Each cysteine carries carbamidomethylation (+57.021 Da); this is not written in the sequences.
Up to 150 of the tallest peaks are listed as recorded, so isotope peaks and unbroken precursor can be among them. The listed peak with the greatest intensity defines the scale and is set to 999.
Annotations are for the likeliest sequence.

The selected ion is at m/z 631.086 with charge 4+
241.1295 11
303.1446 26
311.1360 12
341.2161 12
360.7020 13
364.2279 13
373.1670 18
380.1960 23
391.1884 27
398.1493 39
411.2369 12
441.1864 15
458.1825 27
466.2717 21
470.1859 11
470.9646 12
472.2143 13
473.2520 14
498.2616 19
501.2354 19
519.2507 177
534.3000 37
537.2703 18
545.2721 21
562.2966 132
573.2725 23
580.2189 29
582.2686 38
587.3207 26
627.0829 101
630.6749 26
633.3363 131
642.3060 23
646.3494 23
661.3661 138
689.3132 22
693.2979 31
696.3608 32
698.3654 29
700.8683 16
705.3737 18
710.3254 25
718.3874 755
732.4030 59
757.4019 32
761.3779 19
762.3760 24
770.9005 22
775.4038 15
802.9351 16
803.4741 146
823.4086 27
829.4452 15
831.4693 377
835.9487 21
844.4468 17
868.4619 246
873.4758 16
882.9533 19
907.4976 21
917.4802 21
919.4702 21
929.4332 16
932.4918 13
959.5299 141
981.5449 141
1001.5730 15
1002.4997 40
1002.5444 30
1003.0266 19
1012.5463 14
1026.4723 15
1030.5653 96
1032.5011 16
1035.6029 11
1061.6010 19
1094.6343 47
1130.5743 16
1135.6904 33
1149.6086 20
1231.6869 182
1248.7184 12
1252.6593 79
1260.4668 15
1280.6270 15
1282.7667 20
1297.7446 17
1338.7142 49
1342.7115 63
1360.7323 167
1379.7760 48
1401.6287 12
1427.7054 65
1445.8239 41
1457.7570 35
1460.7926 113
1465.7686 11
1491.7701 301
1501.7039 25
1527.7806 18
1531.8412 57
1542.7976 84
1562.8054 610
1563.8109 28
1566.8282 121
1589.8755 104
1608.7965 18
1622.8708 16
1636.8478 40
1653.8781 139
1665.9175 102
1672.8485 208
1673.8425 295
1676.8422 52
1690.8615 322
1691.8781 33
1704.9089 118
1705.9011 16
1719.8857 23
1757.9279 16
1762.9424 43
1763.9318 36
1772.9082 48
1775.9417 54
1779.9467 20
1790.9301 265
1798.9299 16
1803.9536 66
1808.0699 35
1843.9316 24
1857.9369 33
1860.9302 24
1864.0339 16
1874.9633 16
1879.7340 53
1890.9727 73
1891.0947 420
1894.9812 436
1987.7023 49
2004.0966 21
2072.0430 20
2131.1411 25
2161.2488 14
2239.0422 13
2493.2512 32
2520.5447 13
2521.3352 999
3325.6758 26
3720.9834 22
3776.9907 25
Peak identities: 391.1884 (y3 +TDR), 519.2507 (y4 +Q), 868.4619 (y7 +HVL), 981.5449 (y8 +I), 1094.6343 (y9 +L), 1231.6869 (y10 +H), 411.2369 (y10³⁺), 1360.7323 (y11 +E), 1491.7701 (y12 +M), 1562.8054 (y13 +A), 1690.8615 (y14 +Q), 1803.9536 (y15 +I), 562.2966 (b4), 661.3661 (b5 +V), 718.3874 (b6 +G), 831.4693 (b7 +I), 959.5299 (b8 +Q), 1030.5653 (b9 +A), 1427.7054 (b12 +MEH), 770.9005 (b13²⁺ +L), 1653.8781 (b14 +I), 1790.9301 (b15 +H), 2131.1411 (b18 +VLQ), 501.2354 (y4-H2O), 1342.7115 (y11-H2O), 1672.8485 (y14-H2O), 1673.8425 (y14-NH3), 1843.9316 (y16-NH3), 2072.0430 (y18-NH3), 303.1446 (b2-NH3), 545.2721 (b4-NH3), 1012.5463 (b9-H2O), 1636.8478 (b14-NH3), 1772.9082 (b15-H2O), 534.3000 (a4), 803.4741 (a7), 1762.9424 (a15), 2521.3352 (precursor), 341.2161 (internal VLQ), 398.1493 (internal MEH), 1563.8109 (y13+i), 1691.8781 (y14+i), 1763.9318 (a15+i)
Proposed sequence: YRLEVGIQAMEHLIHVLQTDR, 99%
Modified residues: none; Chemical formula: C111H181N33O32S; Share of listed intensity explained: 62%; Source protein: General vesicular transport factor p115 (Uso1, Q9Z1Z0); Location: 53-73

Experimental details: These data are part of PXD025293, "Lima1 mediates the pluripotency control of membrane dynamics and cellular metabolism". Species of origin: Mus musculus. The sample: treatment: proximity-dependent biotinylation of Lima1 interactors; extract: anti-biotin antibody enrichment of biotinylated peptides. Enzyme used for proteolysis: trypsin. Instrument | timsTOF Pro. Fragment m/z values are singly charged equivalents where a charge could be assigned, and as recorded otherwise.